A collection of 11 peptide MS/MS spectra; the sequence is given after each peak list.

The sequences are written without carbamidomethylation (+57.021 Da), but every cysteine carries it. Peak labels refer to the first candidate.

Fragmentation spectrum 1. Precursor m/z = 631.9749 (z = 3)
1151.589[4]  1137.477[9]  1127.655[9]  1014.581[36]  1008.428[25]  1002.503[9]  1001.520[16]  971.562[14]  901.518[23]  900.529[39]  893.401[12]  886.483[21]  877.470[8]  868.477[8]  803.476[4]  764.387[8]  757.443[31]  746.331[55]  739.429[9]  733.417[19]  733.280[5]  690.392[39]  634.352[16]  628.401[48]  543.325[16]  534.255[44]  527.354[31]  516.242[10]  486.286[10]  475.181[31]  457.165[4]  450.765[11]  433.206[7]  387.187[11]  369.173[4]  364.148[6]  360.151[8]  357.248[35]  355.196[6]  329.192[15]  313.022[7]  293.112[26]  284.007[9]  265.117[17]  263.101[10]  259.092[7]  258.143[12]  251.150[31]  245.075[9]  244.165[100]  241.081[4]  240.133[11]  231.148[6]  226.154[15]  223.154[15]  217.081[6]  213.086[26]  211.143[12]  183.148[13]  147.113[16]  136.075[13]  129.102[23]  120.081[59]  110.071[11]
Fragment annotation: 147.113 = y1+, 244.165 = y2+, 357.248 = y3+, 527.354 = y5+, 628.401 = y6+, 757.443 = y7+, 886.483 = y8+, 1001.520 = y9+, 258.143 = b2+, 387.187 = b3+, 534.255 = b4+, 746.331 = b6+, 893.401 = b7+, 1008.428 = b8+, 1137.477 = b9+, 129.102 = y1-H2O+, 226.154 = y2-H2O+, 739.429 = y7-H2O+, 868.477 = y8-H2O+, 240.133 = b2-H2O+, 369.173 = b3-H2O+, 516.242 = b4-H2O+, 183.148 = internal LP-CO, 211.143 = internal LP, 213.086 = internal PD, 217.081 = internal DE-CO, 241.081 = internal EE-H2O, 245.075 = internal DE, 259.092 = internal EE, 263.101 = internal DF, 475.181 = internal PDFD, 120.081 = imm. F
Likeliest peptide: KEEFPDFDEETGILPK
Match probability: 99%
Molecular formula: C86H128N18O30; Measured neutral mass: 1892.903 Da

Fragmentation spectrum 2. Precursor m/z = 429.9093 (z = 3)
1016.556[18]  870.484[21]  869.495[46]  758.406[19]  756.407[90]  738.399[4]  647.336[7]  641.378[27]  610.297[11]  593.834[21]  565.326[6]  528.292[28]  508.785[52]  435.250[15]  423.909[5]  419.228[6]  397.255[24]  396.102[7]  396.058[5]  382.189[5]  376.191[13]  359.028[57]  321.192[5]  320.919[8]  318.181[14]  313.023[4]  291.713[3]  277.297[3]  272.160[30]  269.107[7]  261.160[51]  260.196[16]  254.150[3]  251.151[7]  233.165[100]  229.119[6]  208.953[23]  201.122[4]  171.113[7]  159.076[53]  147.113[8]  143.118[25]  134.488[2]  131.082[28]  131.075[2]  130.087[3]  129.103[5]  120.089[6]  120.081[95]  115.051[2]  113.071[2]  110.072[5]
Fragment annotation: 147.113 = y1+, 260.196 = y2+, 397.255 = y3+, 528.292 = y4+, 641.378 = y5+, 321.192 = y5++, 756.407 = y6+, 869.495 = y7+, 435.250 = y7++, 1016.556 = y8+, 508.785 = y8++, 565.326 = y9++, 593.834 = y10++, 159.076 = b2+, 272.160 = b3+, 419.228 = b4+, 647.336 = b6+, 129.103 = y1-H2O+, 130.087 = y1-NH3+, 738.399 = y6-H2O+, 254.150 = b3-H2O+, 131.082 = a2+, 423.909 = parent-H2O+++, 143.118 = internal GI-CO, 171.113 = internal GI, 201.122 = internal LD-CO, 229.119 = internal LD, 233.165 = internal IF-CO, 251.151 = internal HL, 261.160 = internal IF, 269.107 = internal MH, 318.181 = internal GIF, 382.189 = internal LMH, 110.072 = imm. H, 120.081 = imm. F
Likeliest peptide: TGIFLDLMHLK
Match probability: 99%
Molecular formula: C60H98N14O15S; Measured neutral mass: 1286.706 Da

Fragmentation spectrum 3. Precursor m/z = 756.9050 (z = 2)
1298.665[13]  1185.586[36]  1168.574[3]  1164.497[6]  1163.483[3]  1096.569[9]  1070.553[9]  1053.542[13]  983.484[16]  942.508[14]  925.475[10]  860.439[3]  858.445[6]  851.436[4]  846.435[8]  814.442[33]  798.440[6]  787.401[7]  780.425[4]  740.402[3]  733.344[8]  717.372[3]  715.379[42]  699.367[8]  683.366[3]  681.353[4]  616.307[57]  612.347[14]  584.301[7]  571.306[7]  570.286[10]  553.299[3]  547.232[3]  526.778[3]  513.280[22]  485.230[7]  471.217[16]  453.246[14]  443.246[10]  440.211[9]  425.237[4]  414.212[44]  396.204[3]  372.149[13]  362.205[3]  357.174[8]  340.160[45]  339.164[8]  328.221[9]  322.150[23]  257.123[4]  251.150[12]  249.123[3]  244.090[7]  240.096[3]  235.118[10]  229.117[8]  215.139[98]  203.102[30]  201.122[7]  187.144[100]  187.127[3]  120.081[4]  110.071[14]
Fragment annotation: 203.102 = y2+, 340.160 = y3+, 453.246 = y4+, 616.307 = y5+, 715.379 = y6+, 814.442 = y7+, 942.508 = y8+, 1070.553 = y9+, 1185.586 = y10+, 1298.665 = y11+, 215.139 = b2+, 328.221 = b3+, 443.246 = b4+, 571.306 = b5+, 699.367 = b6+, 798.440 = b7+, 322.150 = y3-H2O+, 925.475 = y8-NH3+, 1053.542 = y9-NH3+, 526.778 = y9-H2O++, 1168.574 = y10-NH3+, 425.237 = b4-H2O+, 553.299 = b5-H2O+, 681.353 = b6-H2O+, 780.425 = b7-H2O+, 187.144 = a2+, 201.122 = internal ID-CO, 229.117 = internal ID, 235.118 = internal HP, 244.090 = internal DQ, 251.150 = internal IH, 257.123 = internal QQ, 357.174 = internal IDQ, 362.205 = internal VVY, 372.149 = internal DQQ, 414.212 = internal YIH, 471.217 = internal DQQV, 513.280 = internal VYIH, 110.071 = imm. H
Likeliest peptide: TLIDQQVVYIHPS
Match probability: 99%
Molecular formula: C69H109N17O21; Measured neutral mass: 1511.795 Da

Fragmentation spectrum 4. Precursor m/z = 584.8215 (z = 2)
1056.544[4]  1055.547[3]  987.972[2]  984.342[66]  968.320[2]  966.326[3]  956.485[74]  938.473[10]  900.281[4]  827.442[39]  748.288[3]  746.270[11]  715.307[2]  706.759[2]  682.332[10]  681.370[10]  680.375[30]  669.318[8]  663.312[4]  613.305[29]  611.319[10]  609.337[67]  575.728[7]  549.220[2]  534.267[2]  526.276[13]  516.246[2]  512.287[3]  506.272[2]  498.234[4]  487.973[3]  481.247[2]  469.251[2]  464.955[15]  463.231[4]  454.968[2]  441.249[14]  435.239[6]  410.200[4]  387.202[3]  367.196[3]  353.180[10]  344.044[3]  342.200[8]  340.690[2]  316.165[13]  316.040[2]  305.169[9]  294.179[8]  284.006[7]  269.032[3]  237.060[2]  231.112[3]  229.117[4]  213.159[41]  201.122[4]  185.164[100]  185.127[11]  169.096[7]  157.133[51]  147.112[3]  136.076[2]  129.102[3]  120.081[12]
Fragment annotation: 147.112 = y1+, 294.179 = y2+, 441.249 = y3+, 512.287 = y4+, 609.337 = y5+, 305.169 = y5++, 680.375 = y6+, 340.690 = y6++, 827.442 = y7+, 956.485 = y8+, 1055.547 = y9+, 213.159 = b2+, 342.200 = b3+, 129.102 = y1-H2O+, 938.473 = y8-H2O+, 185.164 = a2+, 169.096 = internal AP, 201.122 = internal VE-CO, 229.117 = internal VE, 316.165 = internal FAP, 387.202 = internal FAPA, 463.231 = internal PAFF, 120.081 = imm. F, 1056.544 = y9+ 13C
Likeliest peptide: LVEFAPAFFK
Match probability: 99%
Molecular formula: C60H85N11O13; Measured neutral mass: 1167.628 Da

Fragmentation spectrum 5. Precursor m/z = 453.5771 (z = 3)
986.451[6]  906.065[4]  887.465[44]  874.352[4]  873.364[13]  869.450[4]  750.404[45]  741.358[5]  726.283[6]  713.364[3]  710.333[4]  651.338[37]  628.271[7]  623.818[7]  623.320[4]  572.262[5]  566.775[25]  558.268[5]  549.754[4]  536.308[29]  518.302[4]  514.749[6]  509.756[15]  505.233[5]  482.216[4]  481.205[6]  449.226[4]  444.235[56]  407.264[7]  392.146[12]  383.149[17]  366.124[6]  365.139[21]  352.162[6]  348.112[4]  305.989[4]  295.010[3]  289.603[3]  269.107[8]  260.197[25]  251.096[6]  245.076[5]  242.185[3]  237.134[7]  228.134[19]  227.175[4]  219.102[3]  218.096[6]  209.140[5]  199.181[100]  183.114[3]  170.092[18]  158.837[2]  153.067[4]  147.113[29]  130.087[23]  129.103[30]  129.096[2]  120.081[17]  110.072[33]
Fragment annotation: 147.113 = y1+, 260.197 = y2+, 407.264 = y3+, 536.308 = y4+, 651.338 = y5+, 750.404 = y6+, 887.465 = y7+, 444.235 = y7++, 509.756 = y8++, 566.775 = y9++, 623.320 = y10++, 227.175 = b2+, 129.103 = y1-H2O+, 130.087 = y1-NH3+, 242.185 = y2-H2O+, 518.302 = y4-H2O+, 869.450 = y7-H2O+, 558.268 = y9-NH3++, 199.181 = a2+, 209.140 = internal HV-CO, 228.134 = internal IN, 237.134 = internal HV, 245.076 = internal DE, 269.107 = internal MH, 352.162 = internal HVD, 383.149 = internal NMH, 392.146 = internal DEF, 481.205 = internal HVDE, 482.216 = internal NMHV, 505.233 = internal DEFL, 110.072 = imm. H, 120.081 = imm. F, 623.818 = y10++ 13C
Likeliest peptide: LINMHVDEFLK
Match probability: 99%
Molecular formula: C62H99N15O17S; Measured neutral mass: 1357.709 Da

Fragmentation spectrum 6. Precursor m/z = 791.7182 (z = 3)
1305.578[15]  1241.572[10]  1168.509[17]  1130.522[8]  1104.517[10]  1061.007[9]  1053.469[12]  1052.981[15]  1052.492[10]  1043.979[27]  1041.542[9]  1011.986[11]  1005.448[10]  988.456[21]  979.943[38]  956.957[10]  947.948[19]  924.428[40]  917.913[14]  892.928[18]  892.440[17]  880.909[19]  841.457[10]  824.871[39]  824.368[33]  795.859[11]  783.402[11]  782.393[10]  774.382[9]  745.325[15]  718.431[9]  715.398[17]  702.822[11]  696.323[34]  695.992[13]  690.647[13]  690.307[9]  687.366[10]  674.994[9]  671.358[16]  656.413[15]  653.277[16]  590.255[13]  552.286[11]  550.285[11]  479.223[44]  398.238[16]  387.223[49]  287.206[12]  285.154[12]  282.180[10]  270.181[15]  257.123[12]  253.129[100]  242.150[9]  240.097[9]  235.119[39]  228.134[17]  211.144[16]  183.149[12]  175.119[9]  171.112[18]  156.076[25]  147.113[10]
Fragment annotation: 156.076 = y1+, 253.129 = y2+, 479.223 = y4+, 745.325 = y6+, 1005.448 = y8+, 1168.509 = y9+, 1305.578 = y10+, 653.277 = y10++, 702.822 = y11++, 795.859 = y12++, 824.368 = y13++, 880.909 = y14++, 924.428 = y15++, 988.456 = y16++, 1052.492 = y17++, 1130.522 = y19++, 171.112 = b2+, 270.181 = b3+, 398.238 = b4+, 1061.007 = b18++, 235.119 = y2-H2O+, 590.255 = y5-H2O+, 1241.572 = y10-CH4SO+, 979.943 = y16-NH3++, 1043.979 = y17-NH3++, 228.134 = internal VQ, 257.123 = internal QQ, 285.154 = internal GVQ, 824.871 = y13++ 13C
Likeliest peptide: LGVQQSLGWVHYM[Oxidation]IHEPEPH
Match probability: 99%
Molecular formula: C108H157N29O30S; Measured neutral mass: 2372.133 Da

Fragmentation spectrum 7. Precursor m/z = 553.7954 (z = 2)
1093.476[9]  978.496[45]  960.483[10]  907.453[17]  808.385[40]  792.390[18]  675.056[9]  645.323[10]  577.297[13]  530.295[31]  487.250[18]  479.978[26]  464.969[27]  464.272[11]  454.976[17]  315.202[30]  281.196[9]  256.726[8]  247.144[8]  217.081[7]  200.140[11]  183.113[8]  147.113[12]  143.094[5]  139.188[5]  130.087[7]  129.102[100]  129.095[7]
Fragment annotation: 147.113 = y1+, 315.202 = y3+, 530.295 = y5+, 645.323 = y6+, 808.385 = y7+, 907.453 = y8+, 978.496 = y9+, 200.140 = b2+, 577.297 = b5+, 792.390 = b7+, 960.483 = b9+, 129.102 = y1-H2O+, 130.087 = y1-NH3+, 183.113 = b2-NH3+, 281.196 = b3-H2O+, 217.081 = internal DT
Likeliest peptide: KAVYDTNPAK
Match probability: 99%
Molecular formula: C49H79N13O16; Measured neutral mass: 1105.576 Da

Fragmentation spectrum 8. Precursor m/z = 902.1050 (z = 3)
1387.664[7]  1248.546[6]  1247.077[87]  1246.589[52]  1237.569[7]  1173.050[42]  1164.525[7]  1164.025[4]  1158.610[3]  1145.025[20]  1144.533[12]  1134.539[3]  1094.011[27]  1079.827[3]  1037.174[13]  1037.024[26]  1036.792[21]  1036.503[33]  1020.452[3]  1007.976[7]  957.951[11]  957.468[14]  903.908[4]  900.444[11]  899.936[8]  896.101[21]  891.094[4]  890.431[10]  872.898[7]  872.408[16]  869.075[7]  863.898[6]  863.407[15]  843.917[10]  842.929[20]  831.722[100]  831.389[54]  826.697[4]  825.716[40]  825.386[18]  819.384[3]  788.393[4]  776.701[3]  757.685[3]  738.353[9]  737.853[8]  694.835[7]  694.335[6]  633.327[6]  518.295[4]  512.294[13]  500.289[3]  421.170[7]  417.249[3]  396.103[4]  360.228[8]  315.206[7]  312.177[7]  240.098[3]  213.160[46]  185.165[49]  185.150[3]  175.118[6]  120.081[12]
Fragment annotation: 175.118 = y1+, 312.177 = y2+, 512.294 = y4+, 1158.610 = y9+, 1387.664 = y12+, 694.335 = y12++, 737.853 = y13++, 842.929 = y15++, 899.936 = y16++, 957.468 = y17++, 1007.976 = y18++, 1036.503 = y19++, 1094.011 = y20++, 1144.533 = y21++, 1173.050 = y22++, 1246.589 = y23++, 831.389 = y23+++, 869.075 = y24+++, 213.160 = b2+, 360.228 = b3+, 417.249 = b4+, 518.295 = b5+, 633.327 = b6+, 1020.452 = b10+, 1164.025 = y22-H2O++, 1164.525 = y22-NH3++, 1237.569 = y23-H2O++, 500.289 = b5-H2O+, 185.165 = a2+, 896.101 = parent-H2O+++, 421.170 = internal FGTD, 120.081 = imm. F, 694.835 = y12++ 13C, 738.353 = y13++ 13C, 831.722 = y23+++ 13C, 900.444 = y16++ 13C, 1145.025 = y21++ 13C
Likeliest peptide: VLFGTDGTDNPLSGGDQYQNITVHR
Match probability: 99%
Molecular formula: C116H178N34O41; Measured neutral mass: 2703.293 Da

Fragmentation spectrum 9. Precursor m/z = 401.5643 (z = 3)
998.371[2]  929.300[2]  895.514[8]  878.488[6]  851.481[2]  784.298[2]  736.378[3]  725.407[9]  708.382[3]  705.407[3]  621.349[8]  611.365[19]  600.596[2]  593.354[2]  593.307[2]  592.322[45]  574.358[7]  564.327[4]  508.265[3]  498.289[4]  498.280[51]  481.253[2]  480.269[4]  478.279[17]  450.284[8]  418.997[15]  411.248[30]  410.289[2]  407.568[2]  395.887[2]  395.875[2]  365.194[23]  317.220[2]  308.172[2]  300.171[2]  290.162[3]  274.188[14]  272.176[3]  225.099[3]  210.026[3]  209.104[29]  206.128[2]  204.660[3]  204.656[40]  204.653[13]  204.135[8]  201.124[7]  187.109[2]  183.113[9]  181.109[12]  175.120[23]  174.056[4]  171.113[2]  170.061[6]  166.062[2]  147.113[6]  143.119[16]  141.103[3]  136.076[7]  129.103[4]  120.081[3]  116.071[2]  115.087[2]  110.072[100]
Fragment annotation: 175.120 = y1+, 274.188 = y2+, 411.248 = y3+, 206.128 = y3++, 498.280 = y4+, 611.365 = y5+, 725.407 = y6+, 895.514 = y8+, 209.104 = b2+, 308.172 = b3+, 365.194 = b4+, 478.279 = b5+, 592.322 = b6+, 705.407 = b7+, 480.269 = y4-H2O+, 481.253 = y4-NH3+, 593.354 = y5-H2O+, 708.382 = y6-NH3+, 878.488 = y8-NH3+, 290.162 = b3-H2O+, 181.109 = a2+, 450.284 = a5+, 564.327 = a6+, 395.887 = parent-NH3+++, 143.119 = internal AV-CO, 171.113 = internal AV, 183.113 = internal LS-H2O, 201.124 = internal LS, 225.099 = internal SH, 110.072 = imm. H
Likeliest peptide: HAVGLNLSHVR
Match probability: 99%
Molecular formula: C52H87N19O14; Measured neutral mass: 1201.671 Da

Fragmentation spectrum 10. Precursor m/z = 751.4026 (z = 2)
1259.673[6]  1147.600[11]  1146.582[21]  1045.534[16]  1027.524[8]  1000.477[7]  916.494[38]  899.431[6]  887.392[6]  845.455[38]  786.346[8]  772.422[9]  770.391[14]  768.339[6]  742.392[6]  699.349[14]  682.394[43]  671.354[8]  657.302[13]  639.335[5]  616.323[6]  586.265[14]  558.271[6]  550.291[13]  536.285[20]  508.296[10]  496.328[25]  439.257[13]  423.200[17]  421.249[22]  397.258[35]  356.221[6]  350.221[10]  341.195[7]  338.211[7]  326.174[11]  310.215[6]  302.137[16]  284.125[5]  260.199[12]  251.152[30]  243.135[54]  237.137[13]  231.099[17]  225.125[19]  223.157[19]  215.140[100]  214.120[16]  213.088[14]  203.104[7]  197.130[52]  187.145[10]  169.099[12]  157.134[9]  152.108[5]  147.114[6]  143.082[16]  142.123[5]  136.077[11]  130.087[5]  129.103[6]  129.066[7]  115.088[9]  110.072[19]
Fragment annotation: 147.114 = y1+, 260.199 = y2+, 397.258 = y3+, 496.328 = y4+, 682.394 = y6+, 845.455 = y7+, 916.494 = y8+, 1045.534 = y9+, 1146.582 = y10+, 1259.673 = y11+, 243.135 = b2+, 356.221 = b3+, 129.103 = y1-H2O+, 130.087 = y1-NH3+, 1027.524 = y9-H2O+, 225.125 = b2-H2O+, 338.211 = b3-H2O+, 439.257 = b4-H2O+, 639.335 = b6-H2O+, 215.140 = a2+, 742.392 = parent-H2O++, 203.104 = internal TE-CO, 213.088 = internal TE-H2O, 223.157 = internal HI-CO, 231.099 = internal TE, 237.137 = internal VH, 251.152 = internal HI, 284.125 = internal TEA-H2O, 302.137 = internal TEA, 350.221 = internal VHI, 423.200 = internal GEVH, 110.072 = imm. H, 136.077 = imm. Y
Likeliest peptide: ELLTEAYGEVHIK
Match probability: 99%
Molecular formula: C68H108N16O22; Measured neutral mass: 1500.791 Da

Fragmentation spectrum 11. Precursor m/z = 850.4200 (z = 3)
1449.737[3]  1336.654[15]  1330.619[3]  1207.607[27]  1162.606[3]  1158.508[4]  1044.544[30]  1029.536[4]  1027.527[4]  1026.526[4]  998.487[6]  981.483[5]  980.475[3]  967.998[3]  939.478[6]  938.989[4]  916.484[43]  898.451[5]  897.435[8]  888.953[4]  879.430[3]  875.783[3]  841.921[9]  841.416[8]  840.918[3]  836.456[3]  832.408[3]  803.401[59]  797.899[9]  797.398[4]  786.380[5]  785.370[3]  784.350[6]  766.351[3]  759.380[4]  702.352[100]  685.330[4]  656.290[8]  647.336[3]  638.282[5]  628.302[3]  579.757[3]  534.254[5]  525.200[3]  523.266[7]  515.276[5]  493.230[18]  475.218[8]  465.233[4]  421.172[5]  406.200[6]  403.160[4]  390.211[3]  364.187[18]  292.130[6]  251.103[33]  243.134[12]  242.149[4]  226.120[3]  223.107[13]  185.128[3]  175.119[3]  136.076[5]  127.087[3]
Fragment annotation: 175.119 = y1+, 390.211 = y3+, 702.352 = y6+, 803.401 = y7+, 916.484 = y8+, 1044.544 = y9+, 1207.607 = y10+, 1336.654 = y11+, 1449.737 = y12+, 685.330 = y6-NH3+, 786.380 = y7-NH3+, 1026.526 = y9-H2O+, 1027.527 = y9-NH3+, 797.899 = y13-H2O++, 841.416 = y14-H2O++, 223.107 = internal SY-CO, 242.149 = internal QL, 243.134 = internal IE, 251.103 = internal SY, 292.130 = internal YQ, 364.187 = internal SYI, 403.160 = internal EYQ-H2O, 406.200 = internal YIE, 421.172 = internal EYQ, 493.230 = internal SYIE, 534.254 = internal IEYQ, 136.076 = imm. Y, 841.921 = y14-H2O++ 13C
Likeliest peptide: [Acetyl]-SKMYGLKSYIEYQLTPTNTNR
Match probability: 90%
Molecular formula: C113H177N29O36S; Measured neutral mass: 2548.238 Da

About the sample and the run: This one is from Homo sapiens. Fragmentation used: HCD.